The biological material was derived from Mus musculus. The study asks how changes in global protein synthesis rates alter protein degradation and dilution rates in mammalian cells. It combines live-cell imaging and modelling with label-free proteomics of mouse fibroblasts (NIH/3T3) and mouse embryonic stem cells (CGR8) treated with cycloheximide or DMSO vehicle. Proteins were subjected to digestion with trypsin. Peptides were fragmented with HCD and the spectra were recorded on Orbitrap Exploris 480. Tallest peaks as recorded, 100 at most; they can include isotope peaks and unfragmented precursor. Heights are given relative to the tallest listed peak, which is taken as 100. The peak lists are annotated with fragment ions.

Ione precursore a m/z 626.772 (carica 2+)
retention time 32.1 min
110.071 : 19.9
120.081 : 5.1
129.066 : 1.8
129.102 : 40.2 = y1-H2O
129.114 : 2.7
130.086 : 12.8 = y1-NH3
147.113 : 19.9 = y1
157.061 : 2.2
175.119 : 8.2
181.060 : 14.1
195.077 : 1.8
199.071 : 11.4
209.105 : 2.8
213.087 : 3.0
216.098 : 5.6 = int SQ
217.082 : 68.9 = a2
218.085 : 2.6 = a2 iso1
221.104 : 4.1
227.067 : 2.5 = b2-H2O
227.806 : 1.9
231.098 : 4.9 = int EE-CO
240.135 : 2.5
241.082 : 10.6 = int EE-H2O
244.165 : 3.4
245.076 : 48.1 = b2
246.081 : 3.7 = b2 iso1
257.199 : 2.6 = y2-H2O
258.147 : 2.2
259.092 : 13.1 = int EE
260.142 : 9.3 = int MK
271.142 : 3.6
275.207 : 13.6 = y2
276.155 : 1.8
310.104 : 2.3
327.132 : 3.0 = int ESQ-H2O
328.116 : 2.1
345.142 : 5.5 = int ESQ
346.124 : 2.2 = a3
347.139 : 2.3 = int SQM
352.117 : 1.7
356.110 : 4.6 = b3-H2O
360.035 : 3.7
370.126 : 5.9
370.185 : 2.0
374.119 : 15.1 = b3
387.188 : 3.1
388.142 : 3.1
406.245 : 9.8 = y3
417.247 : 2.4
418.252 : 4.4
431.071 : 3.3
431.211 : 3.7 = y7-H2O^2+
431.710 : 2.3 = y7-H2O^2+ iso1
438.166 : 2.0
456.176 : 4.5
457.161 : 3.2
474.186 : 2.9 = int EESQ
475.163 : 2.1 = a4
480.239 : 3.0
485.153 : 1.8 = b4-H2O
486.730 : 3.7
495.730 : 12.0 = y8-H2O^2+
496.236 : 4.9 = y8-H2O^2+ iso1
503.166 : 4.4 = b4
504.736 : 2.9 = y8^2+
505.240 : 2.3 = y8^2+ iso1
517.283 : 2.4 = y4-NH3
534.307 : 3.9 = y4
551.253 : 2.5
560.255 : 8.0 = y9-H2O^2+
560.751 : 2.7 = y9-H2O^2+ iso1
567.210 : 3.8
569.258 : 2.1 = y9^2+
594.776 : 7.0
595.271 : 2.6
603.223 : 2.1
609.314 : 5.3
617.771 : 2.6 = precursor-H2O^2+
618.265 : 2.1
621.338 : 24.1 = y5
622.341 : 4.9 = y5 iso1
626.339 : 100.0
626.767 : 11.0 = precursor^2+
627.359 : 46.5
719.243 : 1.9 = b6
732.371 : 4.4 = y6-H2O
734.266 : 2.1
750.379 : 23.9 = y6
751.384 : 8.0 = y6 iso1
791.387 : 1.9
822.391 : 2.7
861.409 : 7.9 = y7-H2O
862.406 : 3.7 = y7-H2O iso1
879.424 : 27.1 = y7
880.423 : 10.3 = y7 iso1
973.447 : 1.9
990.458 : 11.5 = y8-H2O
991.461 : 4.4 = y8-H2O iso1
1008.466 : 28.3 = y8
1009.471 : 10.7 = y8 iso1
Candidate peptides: {"DEEEESQMKK": "99%"}
Molecular formula: C49H81N13O23S; Explained intensity: 63%; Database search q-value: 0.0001; From protein: Drebrin (Dbn1, Q9QXS6); Residues: 262-271; Species: Mus musculus; Precursor neutral mass: 1251.529 Da; Residues the ladder does not order: none